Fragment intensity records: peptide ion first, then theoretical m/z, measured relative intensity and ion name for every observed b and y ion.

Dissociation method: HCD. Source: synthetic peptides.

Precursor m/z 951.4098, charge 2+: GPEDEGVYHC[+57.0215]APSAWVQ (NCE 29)
147.076;100 [y1],
246.145;98 [y2],
1470.595;69 [b14],
1215.474;68 [b11],
828.841;60 [b15^2],
1656.675;52 [b15],
735.801;39 [b14^2],
878.375;39 [b16^2],
687.346;28 [y6],
1144.436;19 [b10],
399.151;18 [b4],
984.406;18 [b9],
1755.743;18 [b16],
432.224;16 [y3],
700.283;13 [b13^2],
1218.536;13 [y10],
155.081;12 [b2],
1399.558;11 [b13],
528.194;10 [b5],
1374.626;10 [y12],
284.124;9 [b3],
1055.473;9 [y9],
684.284;7 [b7],
758.383;6 [y7],
585.215;5 [b6],
503.261;4 [y4],
847.347;4 [b8],
656.767;3 [b12^2],
1618.695;3 [y14]

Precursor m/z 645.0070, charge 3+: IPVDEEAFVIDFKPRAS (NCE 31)
812.404;100 [y14^2],
430.241;75 [y4],
820.431;53 [y7],
933.515;51 [y8],
861.938;45 [y15^2],
910.465;40 [y16^2],
705.404;34 [y6],
211.144;28 [b2],
353.206;25 [y6^2],
558.336;25 [y5],
754.891;25 [y13^2],
467.261;21 [y8^2],
1032.584;17 [y9],
625.848;15 [y11^2],
901.430;15 [b8],
754.362;13 [b7],
1179.652;13 [y10],
690.370;11 [y12^2],
590.330;9 [y10^2],
1000.499;9 [b9],
410.719;8 [y7^2],
516.795;8 [y9^2],
279.672;4 [y5^2],
310.213;4 [b3],
425.239;4 [b4]

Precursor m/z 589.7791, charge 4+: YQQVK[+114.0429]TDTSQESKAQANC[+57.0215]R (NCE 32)
798.358;100 [y14^2],
639.796;87 [y11^2],
690.320;87 [y12^2],
719.325;78 [y6],
292.129;72 [b2],
747.834;63 [y13^2],
648.288;48 [y5],
520.230;38 [y4],
467.730;35 [y8^2],
420.188;33 [b3],
532.251;33 [y9^2],
596.280;32 [y10^2],
919.427;27 [y15^2],
613.287;26 [y15^3],
934.452;23 [y8],
519.256;22 [b4],
449.193;17 [y3],
847.420;16 [y7],
1063.495;15 [y9],
646.310;12 [y16^3],
335.150;9 [y2]

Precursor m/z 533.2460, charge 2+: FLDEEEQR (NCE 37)
805.332;100 [y6],
690.305;26 [y5],
918.416;25 [y7],
303.178;19 [y2],
561.263;17 [y4],
432.220;12 [y3],
261.160;11 [b2],
175.119;8 [y1],
376.187;5 [b3]

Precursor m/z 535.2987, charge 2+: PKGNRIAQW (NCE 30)
844.442;100 [y7],
433.254;68 [b8^2],
486.772;48 [y8^2],
226.155;31 [b2],
972.537;24 [y8],
865.500;20 [b8],
737.442;19 [b7],
205.097;17 [y1],
666.405;6 [b6],
333.156;5 [y2],
369.224;4 [b7^2],
553.320;4 [b5],
787.421;4 [y6],
404.193;3 [y3]